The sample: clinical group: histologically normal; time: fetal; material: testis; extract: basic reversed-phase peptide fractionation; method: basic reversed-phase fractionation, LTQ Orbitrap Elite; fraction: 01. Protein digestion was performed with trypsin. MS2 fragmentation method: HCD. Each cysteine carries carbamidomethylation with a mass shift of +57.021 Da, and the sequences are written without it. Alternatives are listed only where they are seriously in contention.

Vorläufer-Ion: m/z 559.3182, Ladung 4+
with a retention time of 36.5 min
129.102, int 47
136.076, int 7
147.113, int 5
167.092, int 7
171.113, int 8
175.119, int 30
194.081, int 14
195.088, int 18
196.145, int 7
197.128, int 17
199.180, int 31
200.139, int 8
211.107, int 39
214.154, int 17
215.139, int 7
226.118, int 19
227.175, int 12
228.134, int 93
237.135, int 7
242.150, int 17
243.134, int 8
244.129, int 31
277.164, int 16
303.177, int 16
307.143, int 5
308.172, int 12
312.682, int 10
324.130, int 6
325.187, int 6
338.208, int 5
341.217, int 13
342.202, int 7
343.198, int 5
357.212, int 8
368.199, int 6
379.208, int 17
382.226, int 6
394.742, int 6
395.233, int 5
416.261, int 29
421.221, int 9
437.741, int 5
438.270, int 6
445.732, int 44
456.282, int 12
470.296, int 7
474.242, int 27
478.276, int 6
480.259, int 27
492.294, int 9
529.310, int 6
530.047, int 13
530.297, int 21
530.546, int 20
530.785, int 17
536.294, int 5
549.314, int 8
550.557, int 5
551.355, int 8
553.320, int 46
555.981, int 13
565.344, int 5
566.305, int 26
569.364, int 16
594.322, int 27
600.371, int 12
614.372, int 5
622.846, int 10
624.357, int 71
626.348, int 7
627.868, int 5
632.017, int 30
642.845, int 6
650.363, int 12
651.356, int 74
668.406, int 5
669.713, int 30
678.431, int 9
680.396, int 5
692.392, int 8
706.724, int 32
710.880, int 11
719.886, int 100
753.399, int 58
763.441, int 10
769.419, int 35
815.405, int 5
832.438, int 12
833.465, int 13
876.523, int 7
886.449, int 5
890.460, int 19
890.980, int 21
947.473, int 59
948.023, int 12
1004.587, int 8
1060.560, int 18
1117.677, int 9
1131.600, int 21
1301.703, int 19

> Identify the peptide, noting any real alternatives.
VQLLDKVHGLALGHEAHLQR (very strong)

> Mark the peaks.
719.89 [y13++], 228.13 [b2+], 651.36 [y12++], 624.36 [y5+], 947.47 [y8+], 753.40 [y6+], 553.32 [y4+], 445.73 [y7++], 211.11 [b2-NH3+], 769.42 [y14++], 199.18 [int LL-CO], 244.13 [int DK], 175.12 [y1+], 669.71 [y18+++], 632.02 [y17+++], 416.26 [y3+], 594.32 [y16+++], 480.26 [y13+++], 474.24 [y8++], 566.31 [y10++], 890.98 [y16++], 1131.60 [y10+], 1301.70 [y12+], 890.46 [y7+], 195.09 [int HG], 1060.56 [y9+], 214.15 [int QL-CO], 530.79 [y9++], 242.15 [int QL], 379.21 [int HLQ], 303.18 [y2+], 277.16 [y4++], 833.47 [y15++], 341.22 [b3+], 555.98 [y15+++], 308.17 [int HGL], 456.28 [int LDKV], 227.18 [int LL], 710.88 [y13-H2O++], 622.85 [y11++], 312.68 [y5++], 200.14 [a2+], 357.21 [int LDK], 171.11 [int GL], 470.30 [int LLDK], 342.20 [int LLD], 237.14 [int VH], 167.09 [int HG-CO], 324.13 [int GHE], 642.85 [y12-NH3++], 368.20 [y6-H2O++], 680.40 [b6-NH3+], 536.29 [y4-NH3+], 343.20 [int DKV]

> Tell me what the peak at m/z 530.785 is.
m/z 530.785 corresponds to y9++, i.e. the last 9 residues (LGHEAHLQR), charge 2+.

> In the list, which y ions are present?
y1, y2, y3, y4, y5, y6, y7, y8, y9, y10, y11, y12, y13, y14, y15, y16, y17 and y18.

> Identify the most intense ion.
That peak, m/z 719.886, is y13++: the last 13 residues (HGLALGHEAHLQR), charge 2+.